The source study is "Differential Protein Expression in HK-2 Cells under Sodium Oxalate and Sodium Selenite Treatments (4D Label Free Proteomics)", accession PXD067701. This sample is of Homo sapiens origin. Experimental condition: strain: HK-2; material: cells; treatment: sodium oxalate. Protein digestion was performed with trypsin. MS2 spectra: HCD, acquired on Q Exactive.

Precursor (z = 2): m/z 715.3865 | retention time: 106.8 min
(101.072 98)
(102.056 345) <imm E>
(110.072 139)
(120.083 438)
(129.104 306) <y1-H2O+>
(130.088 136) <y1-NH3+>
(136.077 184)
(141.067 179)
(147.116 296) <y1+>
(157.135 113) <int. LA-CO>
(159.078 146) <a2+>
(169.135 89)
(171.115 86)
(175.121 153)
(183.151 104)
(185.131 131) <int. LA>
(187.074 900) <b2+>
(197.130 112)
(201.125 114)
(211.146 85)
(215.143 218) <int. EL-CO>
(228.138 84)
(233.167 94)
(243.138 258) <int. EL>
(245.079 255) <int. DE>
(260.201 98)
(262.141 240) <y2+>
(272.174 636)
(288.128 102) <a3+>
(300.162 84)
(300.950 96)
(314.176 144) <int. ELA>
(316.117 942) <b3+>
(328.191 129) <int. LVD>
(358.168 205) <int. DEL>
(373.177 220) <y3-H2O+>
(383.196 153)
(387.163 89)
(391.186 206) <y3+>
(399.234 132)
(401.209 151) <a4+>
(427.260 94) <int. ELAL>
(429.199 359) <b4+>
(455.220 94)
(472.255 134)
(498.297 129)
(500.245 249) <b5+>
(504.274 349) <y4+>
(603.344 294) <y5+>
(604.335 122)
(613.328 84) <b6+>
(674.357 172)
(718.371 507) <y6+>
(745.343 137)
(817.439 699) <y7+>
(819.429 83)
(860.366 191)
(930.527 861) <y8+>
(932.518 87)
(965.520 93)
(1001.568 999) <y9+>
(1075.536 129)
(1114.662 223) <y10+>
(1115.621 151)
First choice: ADELALVDVLEDK
Reliability: uncertain
Other possibilities: ADELALVDVIEDK (uncertain)
Neutral mass: 1428.758 Da